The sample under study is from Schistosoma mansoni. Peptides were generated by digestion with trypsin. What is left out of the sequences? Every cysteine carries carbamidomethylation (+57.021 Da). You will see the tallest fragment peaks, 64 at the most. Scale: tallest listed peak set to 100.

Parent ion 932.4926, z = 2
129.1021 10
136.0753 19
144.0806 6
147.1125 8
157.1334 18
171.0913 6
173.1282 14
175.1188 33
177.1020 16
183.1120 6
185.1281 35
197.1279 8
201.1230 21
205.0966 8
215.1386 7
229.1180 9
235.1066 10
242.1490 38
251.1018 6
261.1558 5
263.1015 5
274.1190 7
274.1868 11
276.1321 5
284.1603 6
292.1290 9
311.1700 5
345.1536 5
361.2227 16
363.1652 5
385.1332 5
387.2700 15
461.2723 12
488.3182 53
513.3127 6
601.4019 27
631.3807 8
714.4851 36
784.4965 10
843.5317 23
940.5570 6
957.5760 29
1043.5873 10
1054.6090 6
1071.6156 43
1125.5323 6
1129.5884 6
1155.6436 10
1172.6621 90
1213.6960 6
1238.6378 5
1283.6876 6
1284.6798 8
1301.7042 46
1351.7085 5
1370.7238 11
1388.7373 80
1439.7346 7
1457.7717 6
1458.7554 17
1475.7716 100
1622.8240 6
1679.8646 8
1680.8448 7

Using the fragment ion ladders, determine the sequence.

The precursor appears at m/z 932.4926 with charge 2+; its neutral mass is 1862.971 Da.

y ladder (C-terminus first), start = water + proton (19.018):
y1 175.1188: +156.1010 = R
y2 274.1868: +99.0680 = V
y3 387.2700: +113.0832 = L/I
y4 488.3182: +101.0482 = T
y5 601.4019: +113.0837 = L/I
y6 714.4851: +113.0832 = L/I
y7 843.5317: +129.0466 = E
y8 957.5760: +114.0443 = N
y9 1071.6156: +114.0396 = N
y10 1172.6621: +101.0465 = T
y11 1301.7042: +129.0421 = E
y12 1388.7373: +87.0331 = S
y13 1475.7716: +87.0343 = S
y14 1622.8240: +147.0524 = F
y15 1679.8646: +57.0406 = G
Subtracting the last y ion from MH+: 184.11 = a mass that would fit A + L/I

With a proton (1.007) as the starting point, the b ladder from the N-terminus reads:
b2 185.1281: +184.1208 = a mass that would fit A + L/I
b3 242.1490: +57.0209 = G

From these steps alone: (184.1208 Da)GFSSETNNELLTLVR. L stands for leucine or isoleucine, which have the same mass.

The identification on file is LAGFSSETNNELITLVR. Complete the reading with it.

The gap of 184.1208 is LA, calculated 184.121.
The whole peptide comes to 1862.974 Da, against 1862.971 measured.

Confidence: very high, 99%
Assigned peaks: 175.12 is y1 | 274.19 is y2 | 387.27 is y3 | 488.32 is y4 | 601.40 is y5 | 714.49 is y6 | 843.53 is y7 | 957.58 is y8 | 1071.62 is y9 | 1172.66 is y10 | 1301.70 is y11 | 1388.74 is y12 | 1475.77 is y13 | 1622.82 is y14 | 1679.86 is y15 | 185.13 is b2 | 242.15 is b3 | 1155.64 is y10-NH3 | 1283.69 is y11-H2O | 1284.68 is y11-NH3 | 1370.72 is y12-H2O | 157.13 is a2 | 177.10 is int(GF-CO) | 197.13 is int(IT-H2O) | 205.10 is int(GF) | 215.14 is int(IT) | 235.11 is int(FS) | 274.12 is int(GFS-H2O) | 276.13 is int(AGF) | 292.13 is int(GFS) | 363.17 is int(AGFS)